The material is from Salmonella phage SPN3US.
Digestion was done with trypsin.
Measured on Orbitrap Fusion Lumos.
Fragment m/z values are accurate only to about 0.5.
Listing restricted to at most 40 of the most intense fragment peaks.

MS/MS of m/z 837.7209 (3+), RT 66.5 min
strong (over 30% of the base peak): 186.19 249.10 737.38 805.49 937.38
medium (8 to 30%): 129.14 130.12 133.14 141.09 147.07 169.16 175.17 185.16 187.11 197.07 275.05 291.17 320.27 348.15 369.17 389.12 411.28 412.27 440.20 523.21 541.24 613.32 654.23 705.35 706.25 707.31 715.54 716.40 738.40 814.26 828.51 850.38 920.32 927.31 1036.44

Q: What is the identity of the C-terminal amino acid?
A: Arginine (R).

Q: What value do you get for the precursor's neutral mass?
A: 2510.141 Da, found by subtracting 1.00728 from the m/z and multiplying the difference by 3.

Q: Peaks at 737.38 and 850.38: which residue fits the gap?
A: The match is leucine or isoleucine (L/I): gap 113.00, residue mass 113.08.

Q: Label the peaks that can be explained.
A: {"y1": 175.17, "y6": 737.38, "y6^2+": 369.17, "y7": 850.38, "y8": 937.38, "y9": 1036.44, "b2": 169.16, "b4": 412.27, "b5": 541.24, "b6": 654.23, "b7": 814.26, "b8": 927.31, "a2": 141.09, "b5-H2O or y13-H2O^3+": 523.21, "y15-H2O^2+ or y8-NH3": 920.32}

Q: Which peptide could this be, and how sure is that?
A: (pyro)-QGDKELC(cam)IC(cam)NNC(cam)VSLPTHLNR (prob. 99%)

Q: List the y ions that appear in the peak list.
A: y1, y6, y7, y8 and y9.

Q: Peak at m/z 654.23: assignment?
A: m/z 654.23 = b6; the first 6 residues (QGDKEL), charge 1+.